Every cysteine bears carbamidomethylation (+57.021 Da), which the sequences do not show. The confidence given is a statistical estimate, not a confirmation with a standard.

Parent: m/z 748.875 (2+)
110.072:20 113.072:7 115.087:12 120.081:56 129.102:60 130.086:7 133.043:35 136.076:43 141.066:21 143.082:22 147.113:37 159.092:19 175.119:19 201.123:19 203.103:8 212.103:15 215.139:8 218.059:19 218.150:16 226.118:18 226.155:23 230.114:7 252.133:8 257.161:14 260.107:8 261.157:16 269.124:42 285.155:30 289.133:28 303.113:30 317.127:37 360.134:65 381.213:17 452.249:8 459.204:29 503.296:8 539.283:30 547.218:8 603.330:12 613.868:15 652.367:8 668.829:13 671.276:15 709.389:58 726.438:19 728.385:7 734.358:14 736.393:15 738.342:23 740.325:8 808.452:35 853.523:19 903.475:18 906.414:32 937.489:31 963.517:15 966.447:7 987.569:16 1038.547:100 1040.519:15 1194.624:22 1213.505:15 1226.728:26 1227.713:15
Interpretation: (carb)-VCGVTEVGLSAYAK
Estimated confidence: 0.99
Chemical formula: C64H105N17O22S
Theoretical neutral mass: 1495.7341 Da
Protein match: Zinc finger protein 106 (ZNF106, Q9H2Y7)
Position in protein: 24-37
Observed mass: 1495.735 Da
Stretches of unproven order: T5-E6
Fragment matches:
110.072 20 ?
113.072 7 ?
115.087 12 a1
120.081 56 ?
129.102 60 y1-H2O
130.086 7 y1-NH3
133.043 35 Imm-C(cam)
136.076 43 Imm-Y
141.066 21 ?
143.082 22 b1
147.113 37 y1
159.092 19 ?
175.119 19 ?
201.123 19 y2-NH3
203.103 8 ?
212.103 15 ?
215.139 8 ?
218.059 19 internal CG
218.150 16 y2
226.118 18 ?
226.155 23 ?
230.114 7 ?
252.133 8 ?
257.161 14 ?
260.107 8 ?
261.157 16 ?
269.124 42 ?
285.155 30 ?
289.133 28 ?
303.113 30 b2
317.127 37 internal CGV
360.134 65 b3
381.213 17 y3
452.249 8 y4
459.204 29 b4
503.296 8 ?
539.283 30 y5
547.218 8 ?
603.330 12 ?
613.868 15 ?
652.367 8 y6
668.829 13 y13-H2O 2+
671.276 15 b6-H2O
709.389 58 y7
726.438 19 ?
728.385 7 ?
734.358 14 ?
736.393 15 ?
738.342 23 ?
740.325 8 ?
808.452 35 y8
853.523 19 ?
903.475 18 ?
906.414 32 ?
937.489 31 ?
963.517 15 ?
966.447 7 ?
987.569 16 ?
1038.547 100 y10
1040.519 15 ?
1194.624 22 ?
1213.505 15 ?
1226.728 26 ?
1227.713 15 ?

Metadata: The sample comes from Homo sapiens. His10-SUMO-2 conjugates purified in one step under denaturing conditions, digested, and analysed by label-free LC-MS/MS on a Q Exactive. Experimental condition: strain: U2OS; treatment: untreated; time: 0 h; extract: His10-SUMO-2 conjugate purification (denaturing). Proteins were subjected to digestion with trypsin. Fragment ions were generated by HCD.